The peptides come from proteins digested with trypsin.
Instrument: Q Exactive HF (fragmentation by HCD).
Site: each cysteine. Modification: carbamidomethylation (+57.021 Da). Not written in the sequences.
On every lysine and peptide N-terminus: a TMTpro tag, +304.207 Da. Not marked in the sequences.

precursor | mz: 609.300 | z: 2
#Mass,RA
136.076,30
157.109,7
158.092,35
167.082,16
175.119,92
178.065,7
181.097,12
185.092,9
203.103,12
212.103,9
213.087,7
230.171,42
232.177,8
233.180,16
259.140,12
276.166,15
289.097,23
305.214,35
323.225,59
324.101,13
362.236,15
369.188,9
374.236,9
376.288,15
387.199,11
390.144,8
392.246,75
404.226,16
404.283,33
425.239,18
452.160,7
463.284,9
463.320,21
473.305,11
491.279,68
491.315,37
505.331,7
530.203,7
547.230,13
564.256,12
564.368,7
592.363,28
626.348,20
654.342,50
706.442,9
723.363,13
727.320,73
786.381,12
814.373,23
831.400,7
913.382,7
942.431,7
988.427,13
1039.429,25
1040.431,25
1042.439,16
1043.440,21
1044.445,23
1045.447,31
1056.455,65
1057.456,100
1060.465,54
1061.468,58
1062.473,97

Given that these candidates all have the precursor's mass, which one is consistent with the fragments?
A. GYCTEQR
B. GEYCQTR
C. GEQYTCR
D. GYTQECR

Answer: B, GEYCQTR.

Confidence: 0.99
Identified fragments:
imm(Y) 136.076
y1-H2O 157.109
y1-NH3 158.092
y1 175.119
y2-NH3 259.140
y2 276.166
whole tag 305.214
b1 362.236
y3-NH3 387.199
CQT internal 390.144
y3 404.226
YCQ internal 452.160
a2 463.284
b2 491.279
y4-NH3 547.230
y4 564.256
a3 626.348
b3 654.342
y5 727.320
a4 786.381
b4 814.373
b5 942.431